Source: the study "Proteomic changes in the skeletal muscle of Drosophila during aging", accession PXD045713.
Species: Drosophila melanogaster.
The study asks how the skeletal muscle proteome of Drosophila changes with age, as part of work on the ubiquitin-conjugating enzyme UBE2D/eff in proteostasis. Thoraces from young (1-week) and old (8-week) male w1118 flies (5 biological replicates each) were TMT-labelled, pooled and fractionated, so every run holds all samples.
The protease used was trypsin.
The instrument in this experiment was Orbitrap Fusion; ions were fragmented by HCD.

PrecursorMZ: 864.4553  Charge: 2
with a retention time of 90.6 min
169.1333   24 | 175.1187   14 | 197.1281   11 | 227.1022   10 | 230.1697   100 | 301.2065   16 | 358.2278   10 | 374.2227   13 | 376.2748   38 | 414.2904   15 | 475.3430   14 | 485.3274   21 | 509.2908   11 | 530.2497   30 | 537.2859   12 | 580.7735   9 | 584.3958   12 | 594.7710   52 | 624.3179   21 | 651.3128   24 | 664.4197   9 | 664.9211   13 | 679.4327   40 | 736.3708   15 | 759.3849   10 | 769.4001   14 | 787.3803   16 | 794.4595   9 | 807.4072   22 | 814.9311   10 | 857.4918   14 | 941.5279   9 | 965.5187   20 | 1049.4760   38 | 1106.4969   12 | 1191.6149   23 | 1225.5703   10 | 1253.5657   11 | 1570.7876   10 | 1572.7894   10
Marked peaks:
376.2748  y_1
475.3430  y_2
679.4327  y_4
794.4595  y_5
941.5279  y_6
1191.6149  y_8
374.2227  b_2
537.2859  b_3
624.3179  b_4
787.3803  b_5
1049.4760  b_7
1106.4969  b_8
1253.5657  b_9
509.2908  a_3
759.3849  a_5
1225.5703  a_9
230.1697  whole tag
Ranking:
1) [+229.1629]-GSYSYFDGFVK[+229.1629] 0.99
Mods: a TMT 6/10/11-plex tag on the N-terminus and a TMT 6/10/11-plex tag on K11
Monoisotopic mass: 1726.8972 Da
Error: -0.7 ppm
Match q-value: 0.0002
Neutral mass: 1726.896 Da